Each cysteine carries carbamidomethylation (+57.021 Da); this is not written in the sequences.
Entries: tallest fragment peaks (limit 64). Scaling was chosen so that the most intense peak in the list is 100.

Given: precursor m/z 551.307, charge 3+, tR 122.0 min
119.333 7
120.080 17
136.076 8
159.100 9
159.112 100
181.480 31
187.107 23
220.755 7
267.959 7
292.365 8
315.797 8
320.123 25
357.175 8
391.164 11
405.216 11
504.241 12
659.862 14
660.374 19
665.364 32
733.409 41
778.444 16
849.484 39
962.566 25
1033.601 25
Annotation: y6 at 665.36, y7 at 778.44, y8 at 849.48, y9 at 962.57, y10 at 1033.60, y13²⁺ at 659.86, y14²⁺ at 733.41, b2 at 187.11, a2 at 159.11, internal FGD at 320.12, internal GDIA at 357.18, internal GGEF at 391.16, internal EFK at 405.22, immonium F at 120.08
Peptide candidates:
- SVFGDIALAIGGEFKK | 90%
Calculated monoisotopic mass: 1650.8981 Da; Bonds covered: 7 of 15; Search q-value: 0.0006; Protein match: Importin subunit beta-1 (KPNB1, Q14974); Location: 715-730; Taxon: Homo sapiens; Precursor neutral mass: 1650.899 Da; Order not fixed by the main ion series: S1-V2, G4-I6, G11-K16

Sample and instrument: Sample source (organism): Homo sapiens. The sample: strain: HEK293T; material: cells; genotype: overexpression of FLAG-tagged LARS; extract: anti-FLAG affinity purification, in-gel digest of LARS band. Protein cleavage by trypsin. Analysis was carried out on Orbitrap Eclipse.